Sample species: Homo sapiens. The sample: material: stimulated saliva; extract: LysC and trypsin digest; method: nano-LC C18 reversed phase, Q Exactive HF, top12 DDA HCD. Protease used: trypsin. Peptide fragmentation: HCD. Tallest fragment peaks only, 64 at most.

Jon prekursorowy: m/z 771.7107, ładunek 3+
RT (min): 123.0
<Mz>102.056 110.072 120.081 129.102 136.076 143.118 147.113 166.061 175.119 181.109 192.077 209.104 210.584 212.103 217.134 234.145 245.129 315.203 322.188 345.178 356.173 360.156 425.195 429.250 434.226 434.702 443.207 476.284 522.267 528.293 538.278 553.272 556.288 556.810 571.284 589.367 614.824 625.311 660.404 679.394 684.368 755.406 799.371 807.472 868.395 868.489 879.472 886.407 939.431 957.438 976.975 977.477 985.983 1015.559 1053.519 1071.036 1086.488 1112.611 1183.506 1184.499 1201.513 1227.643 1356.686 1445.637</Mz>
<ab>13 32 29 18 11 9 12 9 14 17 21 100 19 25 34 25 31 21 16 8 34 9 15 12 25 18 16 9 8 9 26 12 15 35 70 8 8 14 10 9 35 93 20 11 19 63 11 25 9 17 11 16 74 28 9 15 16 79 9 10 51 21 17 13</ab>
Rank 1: [Acetyl]-AHFSISNSAEDPFIAIHAESK, 99%
PTMs: acetylation on the N-terminus
Chemical formula: C103H153N27O34
Precursor mass error: +1.3 ppm
Share of listed intensity explained: 68%
Neutral mass: 2312.110 Da
Order not fixed by the main ion series: A1-N7, A18-E19
What each peak is: 147.113: y1+; 234.145: y2+; 434.226: y4+; 571.284: y5+; 684.368: y6+; 755.406: y7+; 868.489: y8+; 1015.559: y9+; 1112.611: y10+; 556.810: y10++; 1227.643: y11+; 1356.686: y12+; 799.371: b7+; 886.407: b8+; 957.438: b9+; 1086.488: b10+; 1201.513: b11+; 1445.637: b13+; 129.102: y1-H2O+; 345.178: y3-H2O+; 209.104: y4-NH3++; 553.272: y5-H2O+; 868.395: b8-H2O+; 434.702: b8-H2O++; 939.431: b9-H2O+; 1183.506: b11-H2O+; 217.134: int PF-CO; 245.129: int PF; 322.188: int AIH; 360.156: int DPF; 429.250: int PFIA; 679.394: int PFIAIH; 102.056: imm E; 110.072: imm H; 120.081: imm F